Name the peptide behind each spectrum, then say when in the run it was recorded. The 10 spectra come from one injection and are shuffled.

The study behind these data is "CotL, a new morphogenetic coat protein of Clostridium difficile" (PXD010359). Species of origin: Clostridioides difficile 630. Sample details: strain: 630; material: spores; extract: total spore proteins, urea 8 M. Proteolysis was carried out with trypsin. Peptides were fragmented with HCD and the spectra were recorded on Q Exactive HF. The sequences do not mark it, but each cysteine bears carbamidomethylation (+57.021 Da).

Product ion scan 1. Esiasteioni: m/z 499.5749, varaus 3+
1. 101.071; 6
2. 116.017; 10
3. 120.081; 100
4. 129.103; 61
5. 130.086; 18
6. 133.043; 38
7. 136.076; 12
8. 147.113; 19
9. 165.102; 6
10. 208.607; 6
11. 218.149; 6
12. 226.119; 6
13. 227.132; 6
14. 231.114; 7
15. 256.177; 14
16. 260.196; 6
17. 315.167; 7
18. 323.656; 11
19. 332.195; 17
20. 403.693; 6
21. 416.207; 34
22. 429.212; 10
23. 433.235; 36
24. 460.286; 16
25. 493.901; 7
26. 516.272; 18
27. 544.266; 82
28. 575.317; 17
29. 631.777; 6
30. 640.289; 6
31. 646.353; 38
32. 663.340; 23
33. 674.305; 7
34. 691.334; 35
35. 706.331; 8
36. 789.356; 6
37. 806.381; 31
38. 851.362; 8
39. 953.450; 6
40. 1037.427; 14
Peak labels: {"147.113": "y_1", "218.149": "y_2", "332.195": "y_3", "460.286": "y_4", "575.317": "y_5", "646.353": "y_6", "806.381": "y_7", "403.693": "y_7++", "953.450": "y_8", "256.177": "b_2", "416.207": "b_3", "208.607": "b_3++", "544.266": "b_4", "691.334": "b_5", "851.362": "b_6", "1037.427": "b_8", "640.289": "b_10++", "129.103": "y_1-H2O", "130.086": "y_1-NH3", "315.167": "y_3-NH3", "789.356": "y_7-NH3", "120.081": "b_2-NH3++", "674.305": "b_5-NH3", "631.777": "b_10-NH3++", "516.272": "a_4", "663.340": "a_5", "493.901": "precursor-NH3+++", "429.212": "int(ADKN)", "101.071": "Imm-Q", "133.043": "Imm-C(cam)"}
Call: RVCQFCADKNAK [99%]
tR = 16.0 min

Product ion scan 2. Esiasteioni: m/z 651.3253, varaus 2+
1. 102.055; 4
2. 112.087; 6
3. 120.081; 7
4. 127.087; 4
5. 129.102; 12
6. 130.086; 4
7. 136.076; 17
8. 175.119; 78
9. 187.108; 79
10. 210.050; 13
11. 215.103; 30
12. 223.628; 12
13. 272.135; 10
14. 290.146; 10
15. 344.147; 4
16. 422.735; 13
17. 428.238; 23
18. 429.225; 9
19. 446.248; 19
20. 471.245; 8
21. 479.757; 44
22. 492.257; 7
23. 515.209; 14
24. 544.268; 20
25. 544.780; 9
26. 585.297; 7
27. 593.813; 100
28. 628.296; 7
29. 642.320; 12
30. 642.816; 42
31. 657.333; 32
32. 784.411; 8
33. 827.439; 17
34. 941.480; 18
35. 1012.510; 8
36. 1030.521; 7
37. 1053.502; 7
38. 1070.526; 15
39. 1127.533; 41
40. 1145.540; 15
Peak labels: {"175.119": "y_1", "290.146": "y_2", "446.248": "y_3", "422.735": "y_7++", "479.757": "y_8++", "593.813": "y_10++", "215.103": "b_2", "344.147": "b_3", "515.209": "b_5", "628.296": "b_6", "1012.510": "b_9", "1127.533": "b_10", "272.135": "y_2-H2O", "428.238": "y_3-H2O", "429.225": "y_3-NH3", "657.333": "y_5-NH3", "827.439": "y_7-NH3", "941.480": "y_8-NH3", "471.245": "y_8-NH3++", "1070.526": "y_9-NH3", "585.297": "y_10-NH3++", "187.108": "a_2", "642.320": "precursor-H2O++", "642.816": "precursor-NH3++", "102.055": "Imm-E", "112.087": "Imm-R-NH3"}
Call: DVENGILDRDR [99%]
tR = 36.5 min

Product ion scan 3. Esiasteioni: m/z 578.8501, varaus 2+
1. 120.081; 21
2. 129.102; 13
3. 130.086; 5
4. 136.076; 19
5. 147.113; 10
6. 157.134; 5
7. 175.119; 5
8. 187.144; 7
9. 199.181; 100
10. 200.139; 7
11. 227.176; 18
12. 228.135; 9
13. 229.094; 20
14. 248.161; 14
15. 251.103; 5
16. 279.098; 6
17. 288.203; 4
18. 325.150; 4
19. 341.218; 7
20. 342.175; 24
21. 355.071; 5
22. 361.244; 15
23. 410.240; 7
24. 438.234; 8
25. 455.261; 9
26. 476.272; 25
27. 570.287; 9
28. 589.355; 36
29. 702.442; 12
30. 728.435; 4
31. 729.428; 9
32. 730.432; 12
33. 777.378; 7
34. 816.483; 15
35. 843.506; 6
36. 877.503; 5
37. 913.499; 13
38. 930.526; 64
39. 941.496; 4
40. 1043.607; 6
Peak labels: {"147.113": "y_1", "248.161": "y_2", "361.244": "y_3", "476.272": "y_4", "589.355": "y_5", "702.442": "y_6", "816.483": "y_7", "930.526": "y_8", "1043.607": "y_9", "227.176": "b_2", "341.218": "b_3", "455.261": "b_4", "129.102": "y_1-H2O", "130.086": "y_1-NH3", "913.499": "y_8-NH3", "438.234": "b_4-NH3", "199.181": "a_2", "200.139": "int(IN-CO)", "228.135": "int(IN)", "229.094": "int(NN)", "342.175": "int(INN)"}
Call: LINNIIDLTK [99%]
tR = 75.3 min

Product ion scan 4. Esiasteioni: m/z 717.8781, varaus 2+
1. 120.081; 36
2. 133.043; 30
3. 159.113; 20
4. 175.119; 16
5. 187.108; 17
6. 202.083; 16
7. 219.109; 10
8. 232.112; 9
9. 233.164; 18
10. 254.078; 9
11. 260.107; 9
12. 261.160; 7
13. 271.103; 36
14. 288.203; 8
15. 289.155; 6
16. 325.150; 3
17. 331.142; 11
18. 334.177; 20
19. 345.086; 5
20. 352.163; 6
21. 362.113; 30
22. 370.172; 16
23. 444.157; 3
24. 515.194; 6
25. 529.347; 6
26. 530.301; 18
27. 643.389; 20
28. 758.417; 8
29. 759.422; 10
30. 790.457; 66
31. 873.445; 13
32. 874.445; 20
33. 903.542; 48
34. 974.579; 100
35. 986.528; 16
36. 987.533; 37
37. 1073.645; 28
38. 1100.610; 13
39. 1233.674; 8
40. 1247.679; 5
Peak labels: {"175.119": "y_1", "288.203": "y_2", "530.301": "y_4", "643.389": "y_5", "790.457": "y_6", "903.542": "y_7", "974.579": "y_8", "1073.645": "y_9", "1233.674": "y_10", "202.083": "b_2", "362.113": "b_3", "345.086": "b_3-NH3", "444.157": "b_4-NH3", "515.194": "b_5-NH3", "232.112": "int(CV-CO)", "233.164": "int(IF-CO)", "260.107": "int(CV)", "261.160": "int(IF)", "331.142": "int(CVA)", "120.081": "Imm-F", "133.043": "Imm-C(cam)"}
Call: SNCVAIFINQLR [99%]
tR = 82.2 min

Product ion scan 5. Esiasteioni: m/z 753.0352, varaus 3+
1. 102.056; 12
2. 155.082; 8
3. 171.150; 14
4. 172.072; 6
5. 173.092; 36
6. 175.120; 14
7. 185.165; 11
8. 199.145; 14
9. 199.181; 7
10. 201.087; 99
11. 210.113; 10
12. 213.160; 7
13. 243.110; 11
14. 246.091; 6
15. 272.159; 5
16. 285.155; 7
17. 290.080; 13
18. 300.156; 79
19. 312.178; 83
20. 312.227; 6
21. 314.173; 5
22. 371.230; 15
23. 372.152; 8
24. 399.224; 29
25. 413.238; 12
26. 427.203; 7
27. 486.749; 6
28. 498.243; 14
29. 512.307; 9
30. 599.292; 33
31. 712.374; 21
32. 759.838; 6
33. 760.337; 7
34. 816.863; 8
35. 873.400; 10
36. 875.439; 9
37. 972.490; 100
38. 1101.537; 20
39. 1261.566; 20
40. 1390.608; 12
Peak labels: {"175.120": "y_1", "312.178": "y_2", "427.203": "y_3", "498.243": "y_4", "599.292": "y_5", "712.374": "y_6", "875.439": "y_7", "972.490": "y_8", "486.749": "y_8++", "1101.537": "y_9", "1261.566": "y_10", "1390.608": "y_11", "759.838": "y_13++", "816.863": "y_14++", "873.400": "y_15++", "201.087": "b_2", "300.156": "b_3", "399.224": "b_4", "512.307": "b_5", "173.092": "a_2", "272.159": "a_3", "371.230": "a_4", "171.150": "int(VV-CO)", "172.072": "int(NG)", "185.165": "int(VI-CO)", "199.145": "int(VV)", "213.160": "int(VI)", "243.110": "int(NGA)", "285.155": "int(LNG)", "290.080": "int(EC)", "312.227": "int(VVI)", "372.152": "int(NGAE)", "102.056": "Imm-E", "760.337": "y_13++ iso1"}
Call: AEVVILNGAECEPYLTADHR [99%]
tR = 67.7 min

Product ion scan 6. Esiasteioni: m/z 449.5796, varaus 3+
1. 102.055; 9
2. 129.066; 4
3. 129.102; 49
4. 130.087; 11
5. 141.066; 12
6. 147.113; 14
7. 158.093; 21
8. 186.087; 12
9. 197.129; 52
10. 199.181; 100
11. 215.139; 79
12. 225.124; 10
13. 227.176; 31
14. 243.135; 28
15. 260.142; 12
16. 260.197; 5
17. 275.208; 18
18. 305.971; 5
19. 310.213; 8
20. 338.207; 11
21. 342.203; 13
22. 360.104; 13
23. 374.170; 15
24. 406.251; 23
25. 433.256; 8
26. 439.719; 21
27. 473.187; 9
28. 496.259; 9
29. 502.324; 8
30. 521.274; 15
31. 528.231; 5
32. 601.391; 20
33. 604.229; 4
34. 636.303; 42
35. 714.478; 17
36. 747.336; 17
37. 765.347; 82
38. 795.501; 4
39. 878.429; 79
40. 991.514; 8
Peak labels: {"147.113": "y_1", "275.208": "y_2", "406.251": "y_3", "521.274": "y_4", "636.303": "y_5", "765.347": "y_6", "878.429": "y_7", "439.719": "y_7++", "991.514": "y_8", "496.259": "y_8++", "243.135": "b_2", "129.102": "y_1-H2O", "130.087": "y_1-NH3", "747.336": "y_6-H2O", "374.170": "y_6-H2O++", "225.124": "b_2-H2O", "338.207": "b_3-H2O", "102.055": "a_1", "215.139": "a_2", "199.181": "int(LI-CO)", "227.176": "int(LI)", "260.142": "int(MK)", "360.104": "int(EDD)", "473.187": "int(LEDD)"}
Call: ELIILEDDMKK [99%]
tR = 60.7 min

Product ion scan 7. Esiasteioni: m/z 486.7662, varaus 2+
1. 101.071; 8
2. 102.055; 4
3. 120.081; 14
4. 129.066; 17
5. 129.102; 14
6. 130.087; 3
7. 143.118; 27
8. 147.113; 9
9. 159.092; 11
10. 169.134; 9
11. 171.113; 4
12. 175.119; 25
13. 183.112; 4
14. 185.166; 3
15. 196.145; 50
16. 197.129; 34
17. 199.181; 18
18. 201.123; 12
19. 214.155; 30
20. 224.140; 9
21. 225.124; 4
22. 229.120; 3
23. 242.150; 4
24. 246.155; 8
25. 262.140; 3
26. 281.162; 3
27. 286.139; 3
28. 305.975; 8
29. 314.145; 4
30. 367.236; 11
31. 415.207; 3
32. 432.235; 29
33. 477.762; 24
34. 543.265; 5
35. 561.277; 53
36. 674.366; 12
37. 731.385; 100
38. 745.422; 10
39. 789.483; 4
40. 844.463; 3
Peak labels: {"175.119": "y_1", "246.155": "y_2", "432.235": "y_3", "561.277": "y_4", "674.366": "y_5", "731.385": "y_6", "844.463": "y_7", "242.150": "b_2", "415.207": "y_3-NH3", "543.265": "y_4-H2O", "224.140": "b_2-H2O", "225.124": "b_2-NH3", "281.162": "b_3-H2O", "101.071": "a_1", "214.155": "a_2", "477.762": "precursor-H2O++", "143.118": "int(IG-CO)", "171.113": "int(IG)", "102.055": "Imm-E", "159.092": "Imm-W"}
Call: QIGIEWAR [99%]
tR = 57.4 min

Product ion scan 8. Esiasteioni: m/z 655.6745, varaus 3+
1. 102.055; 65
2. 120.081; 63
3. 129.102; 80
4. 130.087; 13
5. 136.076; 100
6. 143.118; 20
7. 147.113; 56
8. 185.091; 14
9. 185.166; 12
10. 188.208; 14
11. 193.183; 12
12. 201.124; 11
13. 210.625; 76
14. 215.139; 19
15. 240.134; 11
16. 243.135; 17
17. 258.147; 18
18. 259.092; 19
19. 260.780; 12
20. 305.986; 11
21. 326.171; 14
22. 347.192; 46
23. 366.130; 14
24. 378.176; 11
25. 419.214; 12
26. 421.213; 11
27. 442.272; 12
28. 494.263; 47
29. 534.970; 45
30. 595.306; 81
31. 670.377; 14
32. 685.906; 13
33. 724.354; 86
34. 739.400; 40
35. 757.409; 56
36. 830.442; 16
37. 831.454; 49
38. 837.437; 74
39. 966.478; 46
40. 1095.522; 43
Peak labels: {"147.113": "y_1", "347.192": "y_3", "494.263": "y_4", "595.306": "y_5", "724.354": "y_6", "837.437": "y_7", "966.478": "y_8", "1095.522": "y_9", "670.377": "b_6", "757.409": "b_7", "129.102": "y_1-H2O", "130.087": "y_1-NH3", "258.147": "y_2-H2O", "739.400": "b_7-H2O", "201.124": "int(SI)", "215.139": "int(IE-CO)", "243.135": "int(IE)", "259.092": "int(EE)", "102.055": "Imm-E", "120.081": "Imm-F"}
Call: ALKEVESIEELETFAEK [99%]
tR = 78.8 min

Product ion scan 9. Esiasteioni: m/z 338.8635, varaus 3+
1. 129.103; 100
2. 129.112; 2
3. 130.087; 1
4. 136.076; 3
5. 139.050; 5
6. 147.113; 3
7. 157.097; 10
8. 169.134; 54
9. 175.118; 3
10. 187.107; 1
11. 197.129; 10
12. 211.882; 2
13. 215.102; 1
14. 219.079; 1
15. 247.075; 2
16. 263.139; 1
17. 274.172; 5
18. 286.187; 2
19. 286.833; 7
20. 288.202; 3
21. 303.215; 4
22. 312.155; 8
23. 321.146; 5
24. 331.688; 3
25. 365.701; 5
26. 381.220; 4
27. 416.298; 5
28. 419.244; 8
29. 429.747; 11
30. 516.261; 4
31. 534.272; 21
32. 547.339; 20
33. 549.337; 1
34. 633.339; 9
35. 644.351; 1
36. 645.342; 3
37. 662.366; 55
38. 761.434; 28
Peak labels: {"147.113": "y_1", "303.215": "y_2", "416.298": "y_3", "547.339": "y_4", "274.172": "y_4++", "662.366": "y_5", "331.688": "y_5++", "761.434": "y_6", "381.220": "y_6++", "429.747": "y_7++", "286.833": "y_7+++", "157.097": "b_2", "130.087": "y_1-NH3", "286.187": "y_2-NH3", "644.351": "y_5-H2O", "645.342": "y_5-NH3", "129.103": "a_2", "169.134": "int(VP-CO)", "187.107": "int(VD-CO)", "197.129": "int(VP)", "215.102": "int(VD)", "219.079": "int(DM-CO)", "247.075": "int(DM)", "312.155": "int(PVD)", "516.261": "int(DMLR)", "129.112": "Imm-R"}
Call: GVPVDMLRK [99%]
tR = 41.0 min

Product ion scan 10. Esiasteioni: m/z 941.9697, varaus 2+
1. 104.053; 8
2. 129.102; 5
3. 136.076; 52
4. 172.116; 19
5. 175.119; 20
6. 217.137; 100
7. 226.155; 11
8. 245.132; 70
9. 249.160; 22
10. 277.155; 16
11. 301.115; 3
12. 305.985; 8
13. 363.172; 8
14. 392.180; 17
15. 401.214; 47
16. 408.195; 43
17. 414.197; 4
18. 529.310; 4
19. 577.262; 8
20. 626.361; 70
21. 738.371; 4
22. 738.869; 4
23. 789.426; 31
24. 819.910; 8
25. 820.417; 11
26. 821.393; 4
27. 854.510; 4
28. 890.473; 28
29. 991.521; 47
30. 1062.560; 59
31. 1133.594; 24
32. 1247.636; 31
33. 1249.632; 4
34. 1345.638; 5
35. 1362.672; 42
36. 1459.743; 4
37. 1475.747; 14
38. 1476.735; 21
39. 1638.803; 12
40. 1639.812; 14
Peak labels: {"175.119": "y_1", "401.214": "y_3", "529.310": "y_4", "626.361": "y_5", "789.426": "y_6", "890.473": "y_7", "991.521": "y_8", "1062.560": "y_9", "1133.594": "y_10", "1247.636": "y_11", "1362.672": "y_12", "1475.747": "y_13", "738.371": "y_13++", "1638.803": "y_14", "819.910": "y_14++", "245.132": "b_2", "408.195": "b_3", "821.393": "b_7", "1345.638": "y_12-NH3", "217.137": "a_2", "226.155": "int(PK)", "249.160": "int(IY-CO)", "277.155": "int(IY)", "301.115": "int(DNA)", "392.180": "int(YLD)", "414.197": "int(LDNA)", "104.053": "Imm-M", "136.076": "Imm-Y", "738.869": "y_13++ iso1", "820.417": "y_14++ iso1", "1639.812": "y_14 iso1"}
Call: MIYLDNAATTYPKPER [99%]
tR = 55.3 min